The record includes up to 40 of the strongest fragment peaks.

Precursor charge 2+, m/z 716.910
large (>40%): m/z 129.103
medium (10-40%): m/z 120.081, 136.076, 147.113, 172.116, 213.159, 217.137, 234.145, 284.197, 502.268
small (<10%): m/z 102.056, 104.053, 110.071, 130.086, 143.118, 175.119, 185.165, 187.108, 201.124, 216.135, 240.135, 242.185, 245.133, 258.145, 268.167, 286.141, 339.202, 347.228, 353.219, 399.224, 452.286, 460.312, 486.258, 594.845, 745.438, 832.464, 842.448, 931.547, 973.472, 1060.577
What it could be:
#1 MIKEVSGDILLSK [99%]
Molecular formula: C63H113N15O20S; Theoretical neutral mass: 1431.8007 Da; Cleavages seen: 9 of 12; Protein: Appr-1-p processing enzyme family protein (NITMOv2_0033, A0A0K2G7B8); Position in protein: 1-13; Precursor neutral mass: 1431.805 Da
Annotation: 102.056 -> immonium E, 104.053 -> immonium M, 129.103 -> y1-H2O, 130.086 -> y1-NH3, 147.113 -> y1, 216.135 -> y2-H2O, 217.137 -> a2, 234.145 -> y2, 245.133 -> b2, 286.141 -> int GDI, 347.228 -> y3, 399.224 -> int GDIL, 460.312 -> y4, 502.268 -> b4, 594.845 -> y11^2+, 745.438 -> y7, 832.464 -> y8, 931.547 -> y9, 1060.577 -> y10

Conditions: Organism: Nitrospira moscoviensis. Sample conditions: strain: M-1; genome: NZ_CP011801.1; material: cells; medium: NOB mineral salts medium with nitrite; setting: membrane bioreactor, steady state; extract: membrane protein fraction (DDM solubilised). Protease for the digest: trypsin. Instrument used: Q Exactive.